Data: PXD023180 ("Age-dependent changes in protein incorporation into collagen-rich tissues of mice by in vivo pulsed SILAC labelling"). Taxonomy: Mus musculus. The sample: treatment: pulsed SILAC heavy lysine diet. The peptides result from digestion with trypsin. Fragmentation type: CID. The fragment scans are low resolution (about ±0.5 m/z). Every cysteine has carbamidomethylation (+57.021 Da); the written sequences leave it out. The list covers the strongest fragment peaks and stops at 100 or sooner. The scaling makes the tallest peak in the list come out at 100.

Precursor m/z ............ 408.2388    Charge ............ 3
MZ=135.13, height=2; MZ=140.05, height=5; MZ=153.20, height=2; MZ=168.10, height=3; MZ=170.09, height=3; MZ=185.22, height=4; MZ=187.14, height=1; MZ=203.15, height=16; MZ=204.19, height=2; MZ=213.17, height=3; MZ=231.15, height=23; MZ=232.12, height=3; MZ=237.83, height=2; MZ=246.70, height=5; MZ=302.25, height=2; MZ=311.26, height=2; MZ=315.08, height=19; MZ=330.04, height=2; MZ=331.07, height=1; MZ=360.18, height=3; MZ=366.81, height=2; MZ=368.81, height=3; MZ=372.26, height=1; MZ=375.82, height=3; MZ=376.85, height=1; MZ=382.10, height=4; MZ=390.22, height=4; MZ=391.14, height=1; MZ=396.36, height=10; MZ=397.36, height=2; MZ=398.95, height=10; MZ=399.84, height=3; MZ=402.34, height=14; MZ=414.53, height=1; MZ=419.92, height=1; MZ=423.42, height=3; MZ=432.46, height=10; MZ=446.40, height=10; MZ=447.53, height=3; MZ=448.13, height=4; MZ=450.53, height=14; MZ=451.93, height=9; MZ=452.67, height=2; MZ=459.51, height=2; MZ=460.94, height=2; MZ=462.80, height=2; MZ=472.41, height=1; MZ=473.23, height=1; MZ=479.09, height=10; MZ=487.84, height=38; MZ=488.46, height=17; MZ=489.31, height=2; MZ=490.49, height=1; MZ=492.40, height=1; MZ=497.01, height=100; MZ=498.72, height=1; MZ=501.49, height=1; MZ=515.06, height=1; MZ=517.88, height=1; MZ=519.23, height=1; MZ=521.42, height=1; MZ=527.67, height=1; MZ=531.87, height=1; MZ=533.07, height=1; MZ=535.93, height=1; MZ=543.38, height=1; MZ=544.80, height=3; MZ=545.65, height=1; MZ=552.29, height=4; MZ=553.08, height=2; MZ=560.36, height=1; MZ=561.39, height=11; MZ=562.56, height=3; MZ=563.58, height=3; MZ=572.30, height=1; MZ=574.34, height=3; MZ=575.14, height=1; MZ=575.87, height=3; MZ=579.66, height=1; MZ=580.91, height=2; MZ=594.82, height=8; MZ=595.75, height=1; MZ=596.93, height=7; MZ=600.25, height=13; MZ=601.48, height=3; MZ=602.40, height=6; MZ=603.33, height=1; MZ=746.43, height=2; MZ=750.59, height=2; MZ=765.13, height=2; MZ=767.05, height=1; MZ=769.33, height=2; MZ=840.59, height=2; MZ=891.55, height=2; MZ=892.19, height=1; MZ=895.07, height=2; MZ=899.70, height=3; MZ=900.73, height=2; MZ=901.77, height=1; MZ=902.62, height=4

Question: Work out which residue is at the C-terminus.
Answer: Lysine, K.

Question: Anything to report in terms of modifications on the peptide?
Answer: Yes, it carries a heavy SILAC label on K8, a heavy SILAC label on K9 and a heavy SILAC label on K10.

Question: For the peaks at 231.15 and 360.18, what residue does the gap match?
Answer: The step is 129.03; glutamate (E) has residue mass 129.04 and matches it.

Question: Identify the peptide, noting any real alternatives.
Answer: TEELEEAK(+6)K(+6)K(+6), 99%

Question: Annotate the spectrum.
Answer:
- 203.15: a2
- 213.17: b2-H2O
- 231.15: b2
- 360.18: b3
- 375.82: y6++
- 432.46: y7++
- 487.84: y8-H2O++
- 497.01: y8++
- 561.39: y9++
- 602.40: b5
- 603.33: b5 13C